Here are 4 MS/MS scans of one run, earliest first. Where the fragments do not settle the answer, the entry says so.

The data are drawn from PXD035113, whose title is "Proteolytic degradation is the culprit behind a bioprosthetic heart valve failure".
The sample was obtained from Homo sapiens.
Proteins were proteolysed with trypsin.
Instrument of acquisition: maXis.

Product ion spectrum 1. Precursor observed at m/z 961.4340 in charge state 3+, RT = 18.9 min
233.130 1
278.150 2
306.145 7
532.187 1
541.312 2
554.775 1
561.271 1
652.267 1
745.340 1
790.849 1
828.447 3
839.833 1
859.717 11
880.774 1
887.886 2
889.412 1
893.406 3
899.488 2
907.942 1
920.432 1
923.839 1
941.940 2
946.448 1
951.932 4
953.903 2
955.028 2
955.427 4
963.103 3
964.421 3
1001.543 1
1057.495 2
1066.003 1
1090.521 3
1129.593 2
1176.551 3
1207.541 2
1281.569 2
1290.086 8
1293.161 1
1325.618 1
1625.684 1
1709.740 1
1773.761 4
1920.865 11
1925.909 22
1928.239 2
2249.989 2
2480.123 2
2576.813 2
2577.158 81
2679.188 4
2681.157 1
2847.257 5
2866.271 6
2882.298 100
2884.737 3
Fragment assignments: 278.150 -> a2+; 306.145 -> b2+; 541.312 -> y5+; 828.447 -> y8+; 893.406 -> y24+++; 899.488 -> y9+; 953.903 -> y17++; 955.427 -> parent-H2O+++; 1129.593 -> y11+; 1176.551 -> b10+; 2249.989 -> y20+; 2480.123 -> y22+; 2577.158 -> y23+; 2679.188 -> b23+; 2882.298 -> parent+
Best candidate: (cam)-FTPTETNKAEQC(cam)C(cam)EETASSISLHGK
Certainty: unlikely

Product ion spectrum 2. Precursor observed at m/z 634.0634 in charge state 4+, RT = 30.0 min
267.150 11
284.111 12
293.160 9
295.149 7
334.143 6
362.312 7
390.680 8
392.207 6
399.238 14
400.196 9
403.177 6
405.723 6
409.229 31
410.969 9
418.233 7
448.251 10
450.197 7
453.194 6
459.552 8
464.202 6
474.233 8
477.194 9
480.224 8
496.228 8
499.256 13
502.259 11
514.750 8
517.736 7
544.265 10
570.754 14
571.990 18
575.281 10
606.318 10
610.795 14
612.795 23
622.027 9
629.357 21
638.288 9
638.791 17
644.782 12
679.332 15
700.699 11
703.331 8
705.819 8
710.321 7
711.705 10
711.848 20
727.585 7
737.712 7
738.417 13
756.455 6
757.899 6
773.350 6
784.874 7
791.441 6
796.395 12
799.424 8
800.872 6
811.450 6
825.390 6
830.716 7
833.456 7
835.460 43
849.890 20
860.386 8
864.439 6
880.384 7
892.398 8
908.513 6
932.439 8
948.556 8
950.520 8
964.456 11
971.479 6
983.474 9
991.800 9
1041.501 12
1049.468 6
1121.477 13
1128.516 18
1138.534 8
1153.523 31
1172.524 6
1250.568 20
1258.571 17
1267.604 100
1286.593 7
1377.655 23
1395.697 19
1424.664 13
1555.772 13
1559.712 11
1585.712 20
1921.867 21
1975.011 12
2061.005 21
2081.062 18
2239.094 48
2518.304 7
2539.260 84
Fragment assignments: 267.150 -> a2+; 295.149 -> b2+; 392.207 -> y3-NH3+; 409.229 -> y3+; 418.233 -> y7++; 738.417 -> y6+; 835.460 -> y7+; 849.890 -> b13++; 948.556 -> y8+; 1585.712 -> b12+; 2239.094 -> y18+
Best candidate: FFTREPQDTYHYLPFS(-h2o)LPHR
Certainty: possible

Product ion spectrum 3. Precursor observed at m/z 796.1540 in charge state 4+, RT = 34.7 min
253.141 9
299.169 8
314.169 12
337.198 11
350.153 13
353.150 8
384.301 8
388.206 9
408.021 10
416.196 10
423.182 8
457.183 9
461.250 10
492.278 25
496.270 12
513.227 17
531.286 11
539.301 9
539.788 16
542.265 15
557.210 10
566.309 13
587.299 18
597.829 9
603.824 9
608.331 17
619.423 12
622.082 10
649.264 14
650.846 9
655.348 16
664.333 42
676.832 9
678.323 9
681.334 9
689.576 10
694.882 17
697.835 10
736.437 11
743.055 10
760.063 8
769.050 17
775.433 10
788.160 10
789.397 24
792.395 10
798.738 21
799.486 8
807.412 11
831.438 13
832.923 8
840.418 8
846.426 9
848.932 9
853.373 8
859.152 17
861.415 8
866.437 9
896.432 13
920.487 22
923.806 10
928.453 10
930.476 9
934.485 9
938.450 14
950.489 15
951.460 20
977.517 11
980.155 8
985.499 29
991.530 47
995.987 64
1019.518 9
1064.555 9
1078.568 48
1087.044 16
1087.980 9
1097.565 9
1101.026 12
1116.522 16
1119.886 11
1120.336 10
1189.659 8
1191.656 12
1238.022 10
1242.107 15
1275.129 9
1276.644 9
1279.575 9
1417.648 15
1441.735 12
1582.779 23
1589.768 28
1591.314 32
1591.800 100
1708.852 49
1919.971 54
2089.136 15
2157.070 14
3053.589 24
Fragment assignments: none
Best candidate: no reliable match

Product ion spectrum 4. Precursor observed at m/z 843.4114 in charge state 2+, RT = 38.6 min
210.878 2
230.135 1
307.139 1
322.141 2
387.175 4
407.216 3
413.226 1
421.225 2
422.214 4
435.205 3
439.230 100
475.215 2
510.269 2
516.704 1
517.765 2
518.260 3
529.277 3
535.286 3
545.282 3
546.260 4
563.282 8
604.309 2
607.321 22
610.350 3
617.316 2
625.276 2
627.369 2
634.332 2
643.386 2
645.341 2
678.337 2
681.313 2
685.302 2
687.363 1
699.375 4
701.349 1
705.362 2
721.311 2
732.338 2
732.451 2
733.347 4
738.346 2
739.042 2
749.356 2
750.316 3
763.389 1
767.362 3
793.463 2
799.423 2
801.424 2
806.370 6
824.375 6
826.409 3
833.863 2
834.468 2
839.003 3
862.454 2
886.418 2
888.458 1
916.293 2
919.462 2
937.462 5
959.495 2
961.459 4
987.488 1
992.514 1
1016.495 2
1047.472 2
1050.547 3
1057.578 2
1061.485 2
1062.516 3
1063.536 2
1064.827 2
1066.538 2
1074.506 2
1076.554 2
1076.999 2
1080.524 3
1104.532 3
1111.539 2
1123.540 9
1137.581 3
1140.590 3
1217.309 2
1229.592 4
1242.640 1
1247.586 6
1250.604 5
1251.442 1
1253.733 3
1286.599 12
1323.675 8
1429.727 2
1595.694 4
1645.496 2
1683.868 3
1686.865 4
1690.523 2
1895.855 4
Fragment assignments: 439.230 -> y4+; 510.269 -> y5+; 535.286 -> a5+; 545.282 -> b5-H2O+; 546.260 -> b5-NH3+; 563.282 -> b5+; 607.321 -> y6+; 732.338 -> b6-NH3+; 749.356 -> b6+; 767.362 -> y7+; 824.375 -> y8+; 862.454 -> b7+; 919.462 -> b8+; 937.462 -> y9+; 1061.485 -> b9-H2O+; 1123.540 -> y10+; 1229.592 -> b11-H2O+; 1247.586 -> b11+; 1286.599 -> y11+
Best candidate: SIAQYWLGC(cam)PAP(ox)GHL
Certainty: likely